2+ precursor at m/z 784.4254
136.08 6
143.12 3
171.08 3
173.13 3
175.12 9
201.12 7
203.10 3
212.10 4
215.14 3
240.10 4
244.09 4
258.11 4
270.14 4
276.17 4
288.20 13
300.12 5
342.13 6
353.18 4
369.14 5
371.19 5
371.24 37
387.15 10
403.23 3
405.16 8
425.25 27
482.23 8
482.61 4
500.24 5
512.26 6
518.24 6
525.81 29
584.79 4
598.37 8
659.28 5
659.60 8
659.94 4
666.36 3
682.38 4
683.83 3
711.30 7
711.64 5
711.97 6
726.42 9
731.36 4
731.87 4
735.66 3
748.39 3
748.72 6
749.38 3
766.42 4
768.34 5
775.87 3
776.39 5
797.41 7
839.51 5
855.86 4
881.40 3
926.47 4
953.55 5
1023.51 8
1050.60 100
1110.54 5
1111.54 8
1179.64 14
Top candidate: ISSTEPNLQNIPVR - 99%
PTMs: none; Precursor mass error: -0.2 ppm; Matched intensity: 50%; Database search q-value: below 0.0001; Residues the ladder does not order: I1-S2, S3-T4, N10-I11, P12-V13
Marked peaks: 1050.60 is y9; 371.24 is y3; 525.81 is y9 2+; 1179.64 is y10; 175.12 is y1; 726.42 is y6; 405.16 is int(SSTE); 598.37 is y5; 201.12 is b2; 518.24 is b5; 371.19 is b4-H2O; 500.24 is b5-H2O; 953.55 is y8; 839.51 is y7; 270.14 is b3-H2O; 212.10 is int(PN); 173.13 is a2

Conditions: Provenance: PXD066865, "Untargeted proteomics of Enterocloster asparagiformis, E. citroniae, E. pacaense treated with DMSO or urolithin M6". The sample: material: cell lysate; treatment: vehicle (DMSO); time: 4 h. Proteolysis was carried out with trypsin. These spectra were measured on Orbitrap Fusion.